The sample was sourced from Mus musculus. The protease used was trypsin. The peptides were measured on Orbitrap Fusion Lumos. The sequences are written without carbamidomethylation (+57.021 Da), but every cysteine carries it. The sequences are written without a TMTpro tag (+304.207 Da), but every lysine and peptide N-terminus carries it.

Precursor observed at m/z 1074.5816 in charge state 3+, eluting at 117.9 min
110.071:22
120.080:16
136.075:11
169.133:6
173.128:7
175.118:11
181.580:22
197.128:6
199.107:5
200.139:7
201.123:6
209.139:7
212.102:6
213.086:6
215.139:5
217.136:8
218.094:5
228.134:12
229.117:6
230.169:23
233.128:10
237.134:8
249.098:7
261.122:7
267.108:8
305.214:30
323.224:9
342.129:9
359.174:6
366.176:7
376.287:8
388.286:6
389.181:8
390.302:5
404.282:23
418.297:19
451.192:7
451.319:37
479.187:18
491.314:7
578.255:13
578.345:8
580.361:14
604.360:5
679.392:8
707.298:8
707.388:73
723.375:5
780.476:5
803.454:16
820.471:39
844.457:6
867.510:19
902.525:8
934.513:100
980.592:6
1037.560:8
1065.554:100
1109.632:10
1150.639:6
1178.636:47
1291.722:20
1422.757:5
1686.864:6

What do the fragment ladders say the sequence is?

The precursor m/z of 1074.5816 at charge 3+ translates to a neutral mass of 3220.723 Da.

In the y series, reading runs from the C-terminus and begins at water plus a proton (19.018):
y1 451.319: +432.301 = K(+304.21)
y2 580.361: +129.042 = E
y4 780.476: +200.115 = a gap (could be L/I + S, or T + V, in either order)
y5 867.510: +87.034 = S
y6 980.592: +113.082 = L/I
y7 1109.632: +129.040 = E
Gap between the last y ion and the whole peptide (MH+): 2112.10 = a gap of unknown composition

Here is the b series, read from the N-terminus and starting from a proton (1.007):
b1 404.282: +403.275 = V with the terminal +304.21
b2 491.314: +87.032 = S
b3 578.345: +87.031 = S
b4 707.388: +129.043 = E
b5 820.471: +113.083 = L/I
b6 934.513: +114.042 = N
b7 1065.554: +131.041 = M
b8 1178.636: +113.082 = L/I
b9 1291.722: +113.086 = L/I
b10 1422.757: +131.035 = M

b 1422.757 plus y 1109.632 differs from the neutral mass plus two protons by 690.35 = a gap of unknown composition

So far the sequence reads VSSELNMLLM[690.35]ELS[200.115]EK, with masses in place of the unread parts. I and L are not distinguished.

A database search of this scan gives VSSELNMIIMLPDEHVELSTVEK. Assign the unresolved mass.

690.35 Da is LPDEHV, whose residues add up to 690.334.
200.115 Da is TV, whose residues add up to 200.116.
Calculated mass 3220.722 Da; observed 3220.723 Da.

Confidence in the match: very high
Peaks accounted for:
immonium H	110.071
int. LS-CO	173.128
int. LN-CO	200.139
int. LS	201.123
int. HV-CO	209.139
int. PD	213.086
int. LN	228.134
int. VE	229.117
int. HV	237.134
int. EH-H2O	249.098
int. EH	267.108
cleaved tag	305.214
int. PDE	342.129
int. LNM	359.174
int. EHV	366.176
a1	376.287
b1	404.282
y1	451.319
int. PDEH	479.187
b2	491.314
int. PDEHV	578.255
b3	578.345
y2	580.361
a4	679.392
int. PDEHVE	707.298
b4	707.388
y4	780.476
b5	820.471
y5	867.510
b6	934.513
y6	980.592
a7	1037.560
b7	1065.554
y7	1109.632
a8	1150.639
b8	1178.636
b9	1291.722
b10	1422.757